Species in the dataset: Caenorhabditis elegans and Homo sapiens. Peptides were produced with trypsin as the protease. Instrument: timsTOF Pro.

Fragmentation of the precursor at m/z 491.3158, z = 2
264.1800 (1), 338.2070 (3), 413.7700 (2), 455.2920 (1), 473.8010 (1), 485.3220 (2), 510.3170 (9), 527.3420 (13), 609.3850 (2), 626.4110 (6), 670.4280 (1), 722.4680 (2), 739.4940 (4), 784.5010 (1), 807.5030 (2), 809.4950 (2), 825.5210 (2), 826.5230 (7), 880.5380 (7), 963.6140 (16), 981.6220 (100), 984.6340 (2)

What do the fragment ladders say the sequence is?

Neutral precursor mass: 980.617 Da, from m/z 491.3158 at charge 2+.

y series (read from the C-terminus; start 19.018, water plus a proton):
y 527.3420: +508.3242 = a gap that this step does not resolve
y 626.4110: +99.0690 = V
y 739.4940: +113.0830 = L/I
y 826.5230: +87.0290 = S
From the final y ion to the whole peptide (MH+): 155.10 = L/I with the terminal +42.01

b series, N-terminal residue first, counted from a proton (1.007):
b 455.2920: +454.2847 = a gap that this step does not resolve
b 807.5030: +352.2110 = a gap that this step does not resolve
End of the b ladder to MH+ - H2O: 156.11 = R

Sequence with mass gaps: (ac)-LSLV[gap 352.2110]R. Each L may be isoleucine.

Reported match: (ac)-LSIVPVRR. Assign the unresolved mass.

Gap 352.2110 -> PVR (352.222)
Calculated mass 980.613 Da; observed 980.617 Da.

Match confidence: 85%
Annotation: y4 = 527.34, y5 = 626.41, y6 = 739.49, y7 = 826.52, y7 2+ = 413.77, b4 = 455.29, b7 = 807.50, y4-NH3 = 510.32, y5-NH3 = 609.39, y6-NH3 = 722.47, y7-NH3 = 809.50, b3-H2O = 338.21, precursor = 981.62